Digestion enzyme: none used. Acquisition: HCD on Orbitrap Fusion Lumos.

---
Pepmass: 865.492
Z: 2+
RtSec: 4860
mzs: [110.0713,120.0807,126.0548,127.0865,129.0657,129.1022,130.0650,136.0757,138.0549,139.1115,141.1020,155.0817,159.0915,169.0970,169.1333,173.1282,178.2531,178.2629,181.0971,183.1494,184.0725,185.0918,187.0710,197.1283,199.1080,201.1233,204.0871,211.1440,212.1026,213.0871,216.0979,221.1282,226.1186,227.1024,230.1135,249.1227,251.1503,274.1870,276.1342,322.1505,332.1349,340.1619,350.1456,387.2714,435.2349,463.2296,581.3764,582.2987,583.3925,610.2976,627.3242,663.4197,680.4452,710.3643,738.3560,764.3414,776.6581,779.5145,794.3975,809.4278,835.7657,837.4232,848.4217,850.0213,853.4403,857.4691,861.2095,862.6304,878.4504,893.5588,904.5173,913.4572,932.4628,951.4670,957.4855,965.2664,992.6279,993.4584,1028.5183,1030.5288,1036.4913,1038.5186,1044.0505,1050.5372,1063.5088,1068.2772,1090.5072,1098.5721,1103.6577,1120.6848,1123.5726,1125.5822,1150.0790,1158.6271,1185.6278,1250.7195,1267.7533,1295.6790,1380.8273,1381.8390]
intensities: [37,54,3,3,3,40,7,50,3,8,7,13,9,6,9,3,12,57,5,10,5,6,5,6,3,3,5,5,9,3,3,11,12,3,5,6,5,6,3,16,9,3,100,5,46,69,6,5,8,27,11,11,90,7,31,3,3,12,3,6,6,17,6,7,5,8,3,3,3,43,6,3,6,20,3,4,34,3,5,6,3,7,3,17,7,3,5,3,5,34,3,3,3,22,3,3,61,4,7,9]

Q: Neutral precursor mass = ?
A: 1728.969 Da, the result of (m/z minus 1.00728) times 2.

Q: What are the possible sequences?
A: (-17.03)-QTHIFQVNVPPVIRV (0.99)

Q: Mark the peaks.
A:
* 274.1870 = y2
* 387.2714 = y3
* 583.3925 = y5
* 680.4452 = y6
* 779.5145 = y7
* 893.5588 = y8
* 992.6279 = y9
* 1120.6848 = y10
* 1267.7533 = y11
* 1380.8273 = y12
* 213.0871 = b2
* 350.1456 = b3
* 463.2296 = b4
* 610.2976 = b5
* 738.3560 = b6
* 837.4232 = b7
* 951.4670 = b8
* 1050.5372 = b9
* 663.4197 = y6-NH3
* 1103.6577 = y10-NH3
* 1250.7195 = y11-NH3
* 332.1349 = b3-H2O
* 185.0918 = a2
* 322.1505 = a3
* 435.2349 = a4
* 710.3643 = a6
* 809.4278 = a7
* 169.1333 = VP-CO internal
* 197.1283 = VP internal
* 251.1503 = HI internal
* 276.1342 = FQ internal
* 110.0713 = imm(H)
* 120.0807 = imm(F)
* 1381.8390 = y12 13C

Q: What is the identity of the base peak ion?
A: Peak at m/z 350.1456, assigned b3: the first 3 residues (QTH), charge 1+.

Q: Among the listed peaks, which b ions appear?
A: b2, b3, b4, b5, b6, b7, b8 and b9.

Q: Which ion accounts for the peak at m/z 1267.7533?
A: For m/z 1267.7533, the assignment is y11: the last 11 residues (FQVNVPPVIRV), charge 1+.